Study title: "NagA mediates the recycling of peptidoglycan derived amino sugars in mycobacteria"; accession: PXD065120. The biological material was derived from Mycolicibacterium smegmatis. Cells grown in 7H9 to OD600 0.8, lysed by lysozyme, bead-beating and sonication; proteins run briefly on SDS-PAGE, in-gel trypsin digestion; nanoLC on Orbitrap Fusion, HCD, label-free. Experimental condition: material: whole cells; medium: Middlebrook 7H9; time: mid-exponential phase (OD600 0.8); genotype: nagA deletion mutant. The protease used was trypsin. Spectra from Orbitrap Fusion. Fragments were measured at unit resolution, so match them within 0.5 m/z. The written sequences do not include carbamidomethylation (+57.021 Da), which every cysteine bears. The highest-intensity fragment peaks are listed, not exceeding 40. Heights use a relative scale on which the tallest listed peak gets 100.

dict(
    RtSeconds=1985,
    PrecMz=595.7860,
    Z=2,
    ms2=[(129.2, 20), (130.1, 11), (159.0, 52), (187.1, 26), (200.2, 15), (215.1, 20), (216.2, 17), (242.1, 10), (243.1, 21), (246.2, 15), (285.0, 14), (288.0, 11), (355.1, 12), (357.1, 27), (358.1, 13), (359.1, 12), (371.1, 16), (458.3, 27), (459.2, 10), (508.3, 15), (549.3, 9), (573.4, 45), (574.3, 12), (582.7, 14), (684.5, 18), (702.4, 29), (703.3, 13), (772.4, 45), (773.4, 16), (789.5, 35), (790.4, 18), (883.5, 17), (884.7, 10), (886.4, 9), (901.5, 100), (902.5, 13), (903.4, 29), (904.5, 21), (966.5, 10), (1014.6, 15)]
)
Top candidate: DATNSEDVLAR
Estimated probability: 99%
Competing matches: none
Mods: none
Calculated mass: 1189.5575 Da
Precursor mass error: -0.0 ppm
Share of listed intensity explained: 49%
Observed mass: 1189.557 Da
Residues whose order the peaks leave open: D1-A2, V8-L9, A10-R11
Marked peaks: [(159.0, "a2"), (187.1, "b2"), (246.2, "y2"), (288.0, "b3"), (458.3, "y4"), (459.2, "y4 isotope"), (573.4, "y5"), (574.3, "y5 isotope"), (702.4, "y6"), (703.3, "y6 isotope"), (772.4, "y7-NH3"), (773.4, "y7-NH3 isotope"), (789.5, "y7"), (790.4, "y7 isotope"), (886.4, "y8-NH3"), (903.4, "y8"), (904.5, "y8 isotope")]